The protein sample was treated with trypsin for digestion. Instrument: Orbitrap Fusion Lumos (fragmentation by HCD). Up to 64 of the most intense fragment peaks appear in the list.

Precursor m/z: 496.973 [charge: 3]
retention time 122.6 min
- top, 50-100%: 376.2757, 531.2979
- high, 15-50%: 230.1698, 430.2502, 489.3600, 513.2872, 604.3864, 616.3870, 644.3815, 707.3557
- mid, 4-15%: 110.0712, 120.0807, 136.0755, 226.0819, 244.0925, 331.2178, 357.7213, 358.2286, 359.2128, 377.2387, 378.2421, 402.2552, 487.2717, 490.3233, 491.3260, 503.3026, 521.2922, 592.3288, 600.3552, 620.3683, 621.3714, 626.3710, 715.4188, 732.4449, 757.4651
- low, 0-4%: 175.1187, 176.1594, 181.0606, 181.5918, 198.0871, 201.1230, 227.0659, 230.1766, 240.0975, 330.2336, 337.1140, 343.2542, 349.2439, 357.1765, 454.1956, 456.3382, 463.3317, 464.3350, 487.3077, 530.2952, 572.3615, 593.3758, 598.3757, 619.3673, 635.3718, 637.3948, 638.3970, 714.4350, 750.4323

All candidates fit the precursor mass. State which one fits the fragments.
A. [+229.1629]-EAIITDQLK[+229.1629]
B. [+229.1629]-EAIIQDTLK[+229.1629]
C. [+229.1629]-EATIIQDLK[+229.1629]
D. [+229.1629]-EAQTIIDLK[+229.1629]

C, [+229.1629]-EATIIQDLK[+229.1629]. Series b and y, matched ions: 6 for A, 4 for B, 9 for C and 5 for D.

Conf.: 0.99
What each peak is: tag ion = 230.1698; internal QD = 244.0925; a1 = 331.2178; internal IQD = 357.1765; y4-H2O²⁺ = 357.7213; b1 = 359.2128; y1 = 376.2757; a2 = 402.2552; b2 = 430.2502; y2 = 489.3600; a3 = 503.3026; b3-H2O = 513.2872; b3 = 531.2979; y3 = 604.3864; a4 = 616.3870; b4-H2O = 626.3710; b4 = 644.3815; y4-H2O = 714.4350; y4-NH3 = 715.4188; y4 = 732.4449; b5 = 757.4651